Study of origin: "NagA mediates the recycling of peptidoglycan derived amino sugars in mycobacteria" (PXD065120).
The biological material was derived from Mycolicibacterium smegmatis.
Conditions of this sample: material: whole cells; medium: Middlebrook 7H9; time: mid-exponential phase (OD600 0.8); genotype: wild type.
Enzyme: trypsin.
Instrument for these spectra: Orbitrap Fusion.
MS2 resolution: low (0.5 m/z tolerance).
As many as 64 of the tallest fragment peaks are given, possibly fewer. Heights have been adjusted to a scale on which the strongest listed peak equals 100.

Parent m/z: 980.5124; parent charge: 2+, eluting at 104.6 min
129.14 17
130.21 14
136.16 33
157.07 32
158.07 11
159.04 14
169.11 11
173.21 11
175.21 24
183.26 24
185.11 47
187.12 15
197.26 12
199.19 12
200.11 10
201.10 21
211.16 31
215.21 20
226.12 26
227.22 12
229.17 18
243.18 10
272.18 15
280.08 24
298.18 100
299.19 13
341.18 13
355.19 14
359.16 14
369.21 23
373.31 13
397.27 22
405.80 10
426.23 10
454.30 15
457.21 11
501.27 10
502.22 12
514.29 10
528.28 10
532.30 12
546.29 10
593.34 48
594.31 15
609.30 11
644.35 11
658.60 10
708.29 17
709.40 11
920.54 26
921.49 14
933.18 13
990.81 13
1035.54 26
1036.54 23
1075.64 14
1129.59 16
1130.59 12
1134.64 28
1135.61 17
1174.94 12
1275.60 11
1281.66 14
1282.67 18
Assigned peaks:
mz,ion
175.21,y1
272.18,y2
359.16,y3
593.34,y5
708.29,y6
920.54,y8
1035.54,y9
1134.64,y10
1281.66,y11
185.11,b2
298.18,b3
397.27,b4
454.30,b5
341.18,y3-H2O
157.07,a2
369.21,a4
426.23,a5
136.16,immonium Y
594.31,y5 isotope
921.49,y8 isotope
Interpretation: SPLVGPQFVDLVDAYSPR, 0.99
Mods: none
Formula: C90H138N22O27
Theoretical neutral mass: 1959.0102 Da
Mass error: +0.0 ppm
Species: Mycolicibacterium smegmatis
Neutral mass: 1959.010 Da
Order not shown by the fragments: S1-P2, P6-Q7, L11-V12, A14-Y15